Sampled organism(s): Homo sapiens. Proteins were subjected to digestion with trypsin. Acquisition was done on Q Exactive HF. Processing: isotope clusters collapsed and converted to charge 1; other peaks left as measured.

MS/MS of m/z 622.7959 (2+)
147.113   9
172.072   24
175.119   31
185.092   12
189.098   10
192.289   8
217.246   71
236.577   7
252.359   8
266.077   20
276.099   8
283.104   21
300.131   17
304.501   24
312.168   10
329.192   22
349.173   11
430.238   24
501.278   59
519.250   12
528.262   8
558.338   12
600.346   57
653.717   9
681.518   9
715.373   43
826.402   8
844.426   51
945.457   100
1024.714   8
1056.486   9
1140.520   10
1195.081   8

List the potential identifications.
NGQTEDVATGPR
Match probability: 99%
Not ruled out: none

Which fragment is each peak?
172.072 b2 | 175.119 y1 | 283.104 b3-NH3 | 300.131 b3 | 312.168 y3-NH3 | 329.192 y3 | 430.238 y4 | 501.278 y5 | 528.262 y10-H2O++ | 600.346 y6 | 715.373 y7 | 826.402 y8-H2O | 844.426 y8 | 945.457 y9 | 1056.486 y10-NH3

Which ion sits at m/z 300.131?
It is b3 at m/z 300.131: the first 3 residues (NGQ), charge 1+.

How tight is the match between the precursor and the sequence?
The mass error is -1.6 ppm, as the calculated m/z is 622.7969.